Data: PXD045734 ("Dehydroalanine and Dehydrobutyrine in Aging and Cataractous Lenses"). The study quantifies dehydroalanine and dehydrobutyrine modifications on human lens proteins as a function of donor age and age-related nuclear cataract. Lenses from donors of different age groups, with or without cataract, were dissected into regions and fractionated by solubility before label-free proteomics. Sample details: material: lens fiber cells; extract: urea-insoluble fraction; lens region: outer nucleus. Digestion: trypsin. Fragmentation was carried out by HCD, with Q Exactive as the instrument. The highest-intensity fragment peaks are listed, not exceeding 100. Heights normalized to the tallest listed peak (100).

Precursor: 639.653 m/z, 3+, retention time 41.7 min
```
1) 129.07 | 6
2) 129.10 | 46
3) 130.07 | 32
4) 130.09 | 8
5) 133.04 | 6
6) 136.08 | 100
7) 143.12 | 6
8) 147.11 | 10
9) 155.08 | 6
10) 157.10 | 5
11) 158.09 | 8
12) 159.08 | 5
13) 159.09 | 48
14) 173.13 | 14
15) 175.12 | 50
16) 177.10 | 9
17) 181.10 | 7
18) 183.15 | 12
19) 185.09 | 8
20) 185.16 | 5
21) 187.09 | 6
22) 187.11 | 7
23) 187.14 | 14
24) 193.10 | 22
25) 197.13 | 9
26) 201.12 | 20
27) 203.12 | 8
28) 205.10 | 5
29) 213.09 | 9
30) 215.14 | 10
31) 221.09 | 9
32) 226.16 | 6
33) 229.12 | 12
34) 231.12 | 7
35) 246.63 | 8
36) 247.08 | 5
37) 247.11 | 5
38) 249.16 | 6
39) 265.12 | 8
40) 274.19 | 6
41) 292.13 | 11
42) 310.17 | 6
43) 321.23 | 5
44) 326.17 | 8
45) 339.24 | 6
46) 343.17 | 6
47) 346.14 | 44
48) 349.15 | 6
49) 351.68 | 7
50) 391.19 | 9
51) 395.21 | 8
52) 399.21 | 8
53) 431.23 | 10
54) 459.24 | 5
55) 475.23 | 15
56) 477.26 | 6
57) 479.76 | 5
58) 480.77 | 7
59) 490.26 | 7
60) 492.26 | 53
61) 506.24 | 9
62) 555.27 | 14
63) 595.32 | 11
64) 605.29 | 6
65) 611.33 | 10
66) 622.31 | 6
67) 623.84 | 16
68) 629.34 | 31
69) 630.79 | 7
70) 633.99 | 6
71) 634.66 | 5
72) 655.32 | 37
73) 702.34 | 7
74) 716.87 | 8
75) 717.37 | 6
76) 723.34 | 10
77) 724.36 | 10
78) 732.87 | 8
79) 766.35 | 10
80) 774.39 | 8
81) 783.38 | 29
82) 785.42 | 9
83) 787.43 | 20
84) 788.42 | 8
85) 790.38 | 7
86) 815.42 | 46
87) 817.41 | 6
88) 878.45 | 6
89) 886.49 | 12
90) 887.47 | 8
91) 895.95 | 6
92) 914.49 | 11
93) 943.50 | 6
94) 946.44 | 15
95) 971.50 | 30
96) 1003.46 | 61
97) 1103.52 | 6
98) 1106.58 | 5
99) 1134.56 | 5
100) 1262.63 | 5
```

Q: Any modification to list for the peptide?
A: No, there is none to report.

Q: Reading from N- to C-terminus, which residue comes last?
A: Arginine, i.e. R.

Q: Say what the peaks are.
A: internal-VG-28 = 129.10 | immonium Y = 136.08 | internal-PG = 155.08 | internal-VG = 157.10 | y1-17 = 158.09 | internal-GT = 159.08 | immonium W = 159.09 | y1 = 175.12 | internal-GY-28 = 193.10 | internal-GY = 221.09 | y4^2 = 246.63 | internal-YQ = 292.13 | internal-GYQ = 349.15 | y3 = 395.21 | b7-18^2 = 399.21 | y4-17 = 475.23 | b9-18^2 = 477.26 | y4 = 492.26 | internal-WVGY = 506.24 | b6-18 = 611.33 | b6 = 629.34 | prec-17^3 = 633.99 | y5 = 655.32 | y6-17 = 766.35 | y6 = 783.38 | a7 = 787.43 | b14^2 = 790.38 | b7 = 815.42 | a8 = 886.49 | b8 = 914.49 | a9 = 943.50 | y7 = 946.44 | b9 = 971.50 | y8 = 1003.46 | a10 = 1106.58 | b10 = 1134.56 | b11 = 1262.63

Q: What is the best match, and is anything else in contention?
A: RVQSGTWVGYQYPGYR, probability 99%

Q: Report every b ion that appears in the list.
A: b6, b7, b8, b9, b10, b11 and b14.